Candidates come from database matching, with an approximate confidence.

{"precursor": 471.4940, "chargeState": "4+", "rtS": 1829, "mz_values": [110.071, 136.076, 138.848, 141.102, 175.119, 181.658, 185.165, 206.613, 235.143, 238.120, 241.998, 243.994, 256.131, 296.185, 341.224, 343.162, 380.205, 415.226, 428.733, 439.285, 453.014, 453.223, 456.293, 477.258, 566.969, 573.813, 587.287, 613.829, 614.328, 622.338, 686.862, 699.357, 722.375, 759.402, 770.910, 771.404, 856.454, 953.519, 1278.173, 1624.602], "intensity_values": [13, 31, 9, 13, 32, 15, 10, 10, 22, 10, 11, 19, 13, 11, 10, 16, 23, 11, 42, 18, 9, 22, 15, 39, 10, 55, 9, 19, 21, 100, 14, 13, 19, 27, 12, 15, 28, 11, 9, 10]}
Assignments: 175.119 y1; 573.813 y10(2+); 622.338 y11(2+); 415.226 y11(3+); 686.862 y12(2+); 722.375 y13(2+); 770.910 y14(2+); 566.969 y16(3+); 256.131 b3; 343.162 b4; 613.829 y11-17(2+); 238.120 b3-18; 110.071 imm(H); 614.328 y11-17(2+) 13C
Best match: PSASPAEPPTRPAPQHSR (confidence 0.90)
Modifications: none; Error: +1.2 ppm; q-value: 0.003; From protein: ESX-1 secretion-associated protein EspI (espI, P9WJC5); Taxon: Mycobacterium tuberculosis

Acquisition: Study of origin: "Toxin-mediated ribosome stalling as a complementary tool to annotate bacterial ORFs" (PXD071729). The sample was prepared from Mycobacterium tuberculosis H37Rv. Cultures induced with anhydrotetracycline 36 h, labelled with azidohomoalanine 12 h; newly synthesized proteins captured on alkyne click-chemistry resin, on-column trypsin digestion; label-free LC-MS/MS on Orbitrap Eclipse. Peptides were produced with trypsin as the protease. Instrument of acquisition: Orbitrap Eclipse.